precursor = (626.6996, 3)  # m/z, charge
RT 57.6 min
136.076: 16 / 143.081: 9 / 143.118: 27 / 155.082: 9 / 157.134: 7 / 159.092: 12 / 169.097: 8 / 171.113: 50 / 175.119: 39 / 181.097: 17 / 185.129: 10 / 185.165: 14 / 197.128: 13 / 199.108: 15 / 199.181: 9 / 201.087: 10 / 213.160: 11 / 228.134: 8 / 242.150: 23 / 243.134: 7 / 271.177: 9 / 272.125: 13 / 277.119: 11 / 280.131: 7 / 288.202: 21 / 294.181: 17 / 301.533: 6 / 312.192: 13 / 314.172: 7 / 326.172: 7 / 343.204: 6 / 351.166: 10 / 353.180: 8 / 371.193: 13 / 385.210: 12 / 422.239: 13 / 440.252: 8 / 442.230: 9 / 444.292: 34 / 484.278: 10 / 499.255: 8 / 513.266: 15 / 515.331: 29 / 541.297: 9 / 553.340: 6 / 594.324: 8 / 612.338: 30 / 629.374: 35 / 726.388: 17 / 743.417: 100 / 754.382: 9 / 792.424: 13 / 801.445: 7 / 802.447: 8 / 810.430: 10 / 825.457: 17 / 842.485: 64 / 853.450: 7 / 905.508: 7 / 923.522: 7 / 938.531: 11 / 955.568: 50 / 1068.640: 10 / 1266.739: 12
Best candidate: VAAELGAPTILVNNAGVLR
ID confidence: 0.99
Mods: none | Formula: C83H144N24O25 | Calculated monoisotopic mass: 1877.0734 Da | Mass error: +1.9 ppm | Share of listed intensity explained: 77% | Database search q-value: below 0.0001 | Observed mass: 1877.077 Da | Order taken from the database: V1-A2, P8-T9, G16-V17
Explained peaks: 143.08: int. AA, 143.12: a2+, 169.10: int. AP, 171.11: b2+, 175.12: y1+, 181.10: int. PT-H2O, 185.17: int. LV-CO, 199.11: int. PT, 201.09: int. AE, 213.16: int. LV, 228.13: int. AGV, 242.15: b3+, 243.13: int. EL, 271.18: y2-NH3+, 272.13: int. AAE, 288.20: y2+, 294.18: int. PTI-H2O, 312.19: int. PTI, 314.17: int. AEL, 353.18: b4-H2O+, 371.19: b4+, 385.21: int. AAEL, 444.29: y4+, 484.28: b5+, 515.33: y5+, 541.30: b6+, 594.32: b7-H2O+, 612.34: b7+, 629.37: y6+, 726.39: y7-NH3+, 743.42: y7+, 792.42: b9-H2O+, 810.43: b9+, 825.46: y8-NH3+, 842.49: y8+, 905.51: b10-H2O+, 923.52: b10+, 938.53: y9-NH3+, 955.57: y9+

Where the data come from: The origin of the sample is Streptomyces peucetius subsp. caesius. Proteins were subjected to digestion with trypsin. MS2 spectra: HCD, acquired on Q Exactive HF.